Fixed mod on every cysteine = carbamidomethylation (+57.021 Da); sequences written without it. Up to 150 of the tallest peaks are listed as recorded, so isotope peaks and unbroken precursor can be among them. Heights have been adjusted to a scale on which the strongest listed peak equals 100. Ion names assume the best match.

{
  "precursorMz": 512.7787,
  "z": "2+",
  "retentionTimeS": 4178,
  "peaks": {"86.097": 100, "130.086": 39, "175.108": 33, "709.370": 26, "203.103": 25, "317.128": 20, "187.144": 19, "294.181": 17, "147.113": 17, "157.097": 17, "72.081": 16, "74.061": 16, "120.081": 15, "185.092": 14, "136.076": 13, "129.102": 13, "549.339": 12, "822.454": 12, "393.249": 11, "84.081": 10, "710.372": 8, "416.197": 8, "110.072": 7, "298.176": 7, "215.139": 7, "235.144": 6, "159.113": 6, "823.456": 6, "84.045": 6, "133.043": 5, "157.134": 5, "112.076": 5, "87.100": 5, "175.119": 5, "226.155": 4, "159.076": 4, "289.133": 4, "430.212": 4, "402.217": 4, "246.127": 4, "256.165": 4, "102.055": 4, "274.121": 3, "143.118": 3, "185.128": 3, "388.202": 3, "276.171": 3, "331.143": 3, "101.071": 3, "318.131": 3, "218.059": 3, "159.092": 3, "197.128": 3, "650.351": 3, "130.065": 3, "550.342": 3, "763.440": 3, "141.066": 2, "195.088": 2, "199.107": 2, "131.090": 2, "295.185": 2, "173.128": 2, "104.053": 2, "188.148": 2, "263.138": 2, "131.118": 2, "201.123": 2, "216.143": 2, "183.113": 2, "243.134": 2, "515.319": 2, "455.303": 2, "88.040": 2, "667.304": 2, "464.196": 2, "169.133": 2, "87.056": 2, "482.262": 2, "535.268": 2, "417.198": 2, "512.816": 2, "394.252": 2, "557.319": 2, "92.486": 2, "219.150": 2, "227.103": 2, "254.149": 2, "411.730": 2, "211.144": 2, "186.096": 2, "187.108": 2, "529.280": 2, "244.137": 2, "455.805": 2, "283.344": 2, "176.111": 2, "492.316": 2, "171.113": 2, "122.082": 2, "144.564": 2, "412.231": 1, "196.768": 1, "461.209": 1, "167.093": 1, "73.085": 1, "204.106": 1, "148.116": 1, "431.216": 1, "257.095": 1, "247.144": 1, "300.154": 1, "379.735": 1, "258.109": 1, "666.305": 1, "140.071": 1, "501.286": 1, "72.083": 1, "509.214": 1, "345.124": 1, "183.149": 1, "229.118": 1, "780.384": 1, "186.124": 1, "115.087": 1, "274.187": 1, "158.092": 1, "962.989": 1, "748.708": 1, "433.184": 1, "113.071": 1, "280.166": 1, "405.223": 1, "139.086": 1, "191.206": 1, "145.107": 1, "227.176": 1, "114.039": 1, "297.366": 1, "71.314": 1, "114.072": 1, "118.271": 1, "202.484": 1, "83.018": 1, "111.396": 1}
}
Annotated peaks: y1 +K 147.113; y2 +F 294.181; y3 +V 393.249; y4 +V 492.316; y5 +G 549.339; y6 +C 709.370; y7 +I 822.454; y7 2+ 411.730; b2 +TT 203.103; y1-H2O 129.102; y1-NH3 130.086; y2-H2O 276.171; b2-H2O 185.092; b3-H2O 298.176; a1 74.061; a2 175.108; internal GV 157.097; internal TI-CO 187.144; internal TI-H2O 197.128; internal TI 215.139; internal CG 218.059; internal VF-CO 219.150; internal IC-CO 246.127; internal VF 247.144; internal GVV 256.165; internal IC 274.121; internal CGV 317.128; internal ICG 331.143; internal CGVV 416.197; internal ICGV 430.212; V immonium 72.081; K-NH3 immonium 84.081; L/I immonium 86.097; F immonium 120.081; C(cam) immonium 133.043; V immonium M+1 73.085; L/I immonium M+1 87.100; y1-NH3 M+1 131.090; y1 M+1 148.116; a2 M+1 176.111; b2-H2O M+1 186.096; internal TI-CO M+1 188.148; b2 M+1 204.106; internal TI M+1 216.143; y2 M+1 295.185; internal CGV M+1 318.131; y3 M+1 394.252; y7 2+ M+1 412.231; internal CGVV M+1 417.198; internal ICGV M+1 431.216; y5 M+1 550.342; y6 M+1 710.372; y7 M+1 823.456
Sequence: TTICGVVFK
ID confidence: secure
Modifications: only the fixed ones
Formula: C46H77N11O13S
Theoretical neutral mass: 1023.5423 Da
Precursor error: +0.5 ppm
Cleavages seen: 7 of 8
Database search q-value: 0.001
Neutral mass: 1023.543 Da
Termini: one end was not made by the enzyme

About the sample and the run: The biological source of the sample is Dicentrarchus labrax. Experimental condition: material: liver; time: 85 days of feeding. Enzymatic digestion was performed using trypsin. Which instrument? Q Exactive.